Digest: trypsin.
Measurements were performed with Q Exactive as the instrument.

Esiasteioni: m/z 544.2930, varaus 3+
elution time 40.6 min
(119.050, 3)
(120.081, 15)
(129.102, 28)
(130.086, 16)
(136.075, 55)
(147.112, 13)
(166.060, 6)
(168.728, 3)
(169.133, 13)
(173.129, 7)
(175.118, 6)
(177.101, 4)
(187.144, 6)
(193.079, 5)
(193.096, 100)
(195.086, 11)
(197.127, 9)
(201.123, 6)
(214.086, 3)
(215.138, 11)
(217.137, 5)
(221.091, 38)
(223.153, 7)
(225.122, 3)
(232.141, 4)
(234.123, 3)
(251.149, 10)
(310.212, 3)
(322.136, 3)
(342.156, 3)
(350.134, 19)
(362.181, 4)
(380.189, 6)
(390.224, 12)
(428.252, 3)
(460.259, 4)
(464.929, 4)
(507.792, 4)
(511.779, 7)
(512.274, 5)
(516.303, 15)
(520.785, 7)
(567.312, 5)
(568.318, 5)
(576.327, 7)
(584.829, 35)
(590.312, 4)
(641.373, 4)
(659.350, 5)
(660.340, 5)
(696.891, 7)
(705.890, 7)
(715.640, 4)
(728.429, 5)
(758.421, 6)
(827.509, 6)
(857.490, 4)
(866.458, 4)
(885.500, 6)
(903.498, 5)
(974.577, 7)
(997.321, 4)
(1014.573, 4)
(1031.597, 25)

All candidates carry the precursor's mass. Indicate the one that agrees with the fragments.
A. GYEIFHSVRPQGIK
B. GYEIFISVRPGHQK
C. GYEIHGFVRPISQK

C; GYEIHGFVRPISQK. Matched b and y fragment ions: 6 for A, 6 for B and 10 for C.

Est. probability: 99%
Fragment matches: 193.096: a2, 136.075: Imm-Y, 221.091: b2, 584.829: y10^2, 129.102: y1-H2O, 1031.597: y9, 350.134: b3, 130.086: y1-NH3, 120.081: Imm-F, 516.303: y9^2, 147.112: y1, 195.086: internal HG, 251.149: internal IH, 696.891: y12-H2O^2, 173.129: internal IS-CO, 974.577: y8, 223.153: internal IH-CO, 705.890: y12^2, 380.189: internal EIH, 201.123: internal IS, 827.509: y7, 1014.573: y9-NH3, 641.373: y11^2, 362.181: internal EIH-H2O, 507.792: y9-NH3^2, 342.156: internal HGF, 322.136: a3